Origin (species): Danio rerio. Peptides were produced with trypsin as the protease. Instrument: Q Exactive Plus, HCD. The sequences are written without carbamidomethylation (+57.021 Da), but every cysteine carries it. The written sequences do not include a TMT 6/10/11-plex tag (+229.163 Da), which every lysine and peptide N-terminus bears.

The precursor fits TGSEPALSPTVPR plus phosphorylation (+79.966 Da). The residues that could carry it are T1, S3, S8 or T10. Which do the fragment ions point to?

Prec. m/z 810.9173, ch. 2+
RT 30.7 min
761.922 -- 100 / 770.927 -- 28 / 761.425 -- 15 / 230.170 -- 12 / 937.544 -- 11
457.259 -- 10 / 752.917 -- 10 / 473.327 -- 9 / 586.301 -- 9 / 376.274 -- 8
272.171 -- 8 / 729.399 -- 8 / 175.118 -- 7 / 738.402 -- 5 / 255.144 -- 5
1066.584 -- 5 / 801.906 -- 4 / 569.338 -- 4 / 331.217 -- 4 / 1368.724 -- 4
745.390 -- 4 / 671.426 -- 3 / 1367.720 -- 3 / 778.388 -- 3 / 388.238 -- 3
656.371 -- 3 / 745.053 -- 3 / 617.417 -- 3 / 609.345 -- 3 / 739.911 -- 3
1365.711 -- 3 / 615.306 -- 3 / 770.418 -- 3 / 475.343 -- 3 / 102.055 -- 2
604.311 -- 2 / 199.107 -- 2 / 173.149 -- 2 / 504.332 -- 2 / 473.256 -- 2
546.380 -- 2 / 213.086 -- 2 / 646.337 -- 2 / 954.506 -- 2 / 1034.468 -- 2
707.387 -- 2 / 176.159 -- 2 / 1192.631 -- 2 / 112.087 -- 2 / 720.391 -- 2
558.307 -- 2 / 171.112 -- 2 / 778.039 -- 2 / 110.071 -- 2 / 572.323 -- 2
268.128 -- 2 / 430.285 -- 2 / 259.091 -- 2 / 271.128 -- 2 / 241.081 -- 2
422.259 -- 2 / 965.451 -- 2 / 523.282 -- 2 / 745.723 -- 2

TGS[+79.9663]EPALSPTVPR, with S3 as the site. S3, not T1, is consistent with b1 at 331.217 and b2 at 388.238. Checked against y6 at 656.371, y9 at 937.544 and y10 at 1066.584: S3 fits, no fit for S8. The ions y5 at 569.338, y9 at 937.544 and y10 at 1066.584 fit S3 and not T10.

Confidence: 0.99
Assigned peaks:
ion	m/z
immonium E	102.055
immonium R-NH3	112.087
internal PT-CO	171.112
y1	175.118
internal PT	199.107
cleaved tag	230.170
y2-NH3	255.144
y2	272.171
b1	331.217
b2	388.238
b3-H3PO4	457.259
y5	569.338
b4-H3PO4	586.301
y6	656.371
precursor-H3PO4^2	761.922
precursor-H2O^2	801.906
y9	937.544
b8-H3PO4	954.506
b7	965.451
b8-H2O	1034.468
y10	1066.584
y12-H3PO4	1192.631